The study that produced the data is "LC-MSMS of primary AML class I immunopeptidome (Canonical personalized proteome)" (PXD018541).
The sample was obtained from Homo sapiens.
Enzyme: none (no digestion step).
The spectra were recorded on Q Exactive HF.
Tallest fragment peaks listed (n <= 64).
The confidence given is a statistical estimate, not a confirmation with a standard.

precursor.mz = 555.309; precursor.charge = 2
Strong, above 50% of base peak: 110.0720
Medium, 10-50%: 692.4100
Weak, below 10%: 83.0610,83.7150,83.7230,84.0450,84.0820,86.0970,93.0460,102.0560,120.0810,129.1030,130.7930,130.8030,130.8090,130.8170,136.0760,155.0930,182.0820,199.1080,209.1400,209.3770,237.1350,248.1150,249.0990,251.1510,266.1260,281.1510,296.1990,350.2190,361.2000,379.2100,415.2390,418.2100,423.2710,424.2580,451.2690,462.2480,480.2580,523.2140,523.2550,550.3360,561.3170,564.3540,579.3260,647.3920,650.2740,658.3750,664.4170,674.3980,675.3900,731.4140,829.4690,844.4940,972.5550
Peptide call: HQITVLHVY, firm, 99%
Modified residues: none
Share of listed intensity explained: 81%
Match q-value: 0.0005
Interpreted peaks:
Q-NH3 immonium	84.0450
L/I immonium	86.0970
H immonium	110.0720
Y immonium	136.0760
y1+	182.0820
HV-CO internal	209.1400
HV internal	237.1350
b2-H2O+	248.1150
b2-NH3+	249.0990
LH internal	251.1510
b2+	266.1260
y2+	281.1510
VLH internal	350.2190
b3-H2O+	361.2000
b3+	379.2100
b7++	415.2390
y3+	418.2100
TVLH internal	451.2690
b4-H2O+	462.2480
b4+	480.2580
b5-H2O+	561.3170
b5+	579.3260
a6+	664.4170
b6-H2O+	674.3980
b6-NH3+	675.3900
b6+	692.4100
y6+	731.4140
b7+	829.4690
y7+	844.4940
y8+	972.5550